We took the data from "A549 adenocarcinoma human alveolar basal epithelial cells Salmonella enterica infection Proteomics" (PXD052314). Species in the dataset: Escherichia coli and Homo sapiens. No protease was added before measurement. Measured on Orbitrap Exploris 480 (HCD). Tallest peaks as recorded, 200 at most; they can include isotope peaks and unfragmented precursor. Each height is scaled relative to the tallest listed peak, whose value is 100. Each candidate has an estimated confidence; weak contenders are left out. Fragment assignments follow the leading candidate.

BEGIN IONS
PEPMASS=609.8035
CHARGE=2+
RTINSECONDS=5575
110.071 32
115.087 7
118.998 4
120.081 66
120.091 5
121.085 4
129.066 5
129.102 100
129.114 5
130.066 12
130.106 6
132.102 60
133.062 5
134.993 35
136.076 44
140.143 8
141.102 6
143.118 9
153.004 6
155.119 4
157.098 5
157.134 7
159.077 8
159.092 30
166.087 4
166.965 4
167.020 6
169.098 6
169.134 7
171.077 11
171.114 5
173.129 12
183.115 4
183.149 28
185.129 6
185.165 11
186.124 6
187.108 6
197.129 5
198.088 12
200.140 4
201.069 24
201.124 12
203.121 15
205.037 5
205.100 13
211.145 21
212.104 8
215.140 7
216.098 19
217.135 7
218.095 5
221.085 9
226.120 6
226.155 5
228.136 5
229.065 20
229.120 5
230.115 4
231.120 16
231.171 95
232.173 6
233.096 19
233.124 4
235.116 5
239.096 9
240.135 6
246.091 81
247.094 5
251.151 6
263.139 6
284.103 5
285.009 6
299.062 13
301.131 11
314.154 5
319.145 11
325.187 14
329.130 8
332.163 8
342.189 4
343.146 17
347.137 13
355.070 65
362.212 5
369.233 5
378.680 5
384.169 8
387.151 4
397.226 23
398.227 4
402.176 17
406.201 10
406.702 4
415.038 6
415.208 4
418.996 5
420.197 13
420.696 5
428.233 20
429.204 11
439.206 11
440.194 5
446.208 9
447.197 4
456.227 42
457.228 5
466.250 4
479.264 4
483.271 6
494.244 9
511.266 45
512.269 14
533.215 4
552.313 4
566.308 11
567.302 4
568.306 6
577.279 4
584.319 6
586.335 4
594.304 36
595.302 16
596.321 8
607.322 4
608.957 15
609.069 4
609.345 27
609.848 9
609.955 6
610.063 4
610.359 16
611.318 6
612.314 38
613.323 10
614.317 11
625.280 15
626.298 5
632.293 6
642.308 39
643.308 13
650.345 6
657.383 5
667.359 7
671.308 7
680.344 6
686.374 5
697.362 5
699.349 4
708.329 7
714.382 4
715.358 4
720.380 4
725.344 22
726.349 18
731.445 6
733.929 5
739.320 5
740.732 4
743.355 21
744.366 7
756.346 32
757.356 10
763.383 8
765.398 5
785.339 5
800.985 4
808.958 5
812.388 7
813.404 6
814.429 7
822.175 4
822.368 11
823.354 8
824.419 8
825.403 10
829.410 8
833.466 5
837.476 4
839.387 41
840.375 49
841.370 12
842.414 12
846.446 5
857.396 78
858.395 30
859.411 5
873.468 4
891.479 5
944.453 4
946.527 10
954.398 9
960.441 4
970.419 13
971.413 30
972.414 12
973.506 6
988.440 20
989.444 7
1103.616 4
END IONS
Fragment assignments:
| m/z | ion |
|---|---|
| 132.102 | y1 +I |
| 231.171 | y2 +V |
| 362.212 | y3 +M |
| 763.383 | y6 +WNT |
| 246.091 | b2 +MN |
| 343.146 | b3 +P |
| 456.227 | b4 +L |
| 642.308 | b5 +W |
| 756.346 | b6 +N |
| 857.396 | b7 +T |
| 988.440 | b8 +M |
| 229.065 | b2-17 |
| 439.206 | b4-17 |
| 625.280 | b5-17 |
| 739.320 | b6-17 |
| 839.387 | b7-18 |
| 840.375 | b7-17 |
| 970.419 | b8-18 |
| 971.413 | b8-17 |
| 218.095 | a2 |
| 428.233 | a4 |
| 614.317 | a5 |
| 960.441 | a8 |
| 314.154 | int(TMV-18) |
| 325.187 | int(NPL) |
| 329.130 | int(NTM-18) |
| 332.163 | int(TMV) |
| 347.137 | int(NTM) |
| 384.169 | int(WNT-18) |
| 397.226 | int(PLW) |
| 402.176 | int(WNT) |
| 446.208 | int(NTMV) |
| 511.266 | int(NPLW) |
| 533.215 | int(WNTM) |
| 612.314 | int(PLWNT) |
| 743.355 | int(PLWNTM) |
| 159.092 | Imm-W |
| 232.173 | y2 isotope |
| 247.094 | b2 isotope |
| 398.227 | int(PLW) isotope |
| 457.228 | b4 isotope |
| 512.269 | int(NPLW) isotope |
| 613.323 | int(PLWNT) isotope |
| 643.308 | b5 isotope |
| 757.356 | b6 isotope |
| 858.395 | b7 isotope |
| 972.414 | b8-17 isotope |
| 989.444 | b8 isotope |
Likeliest peptide: MNPLWNTMVI 99%
Modified residues: none | Monoisotopic mass: 1217.5937 Da | Backbone bonds with an ion: 8 of 9 | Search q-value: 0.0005 | Protein's organism: Homo sapiens | Stretches of unproven order: M1-N2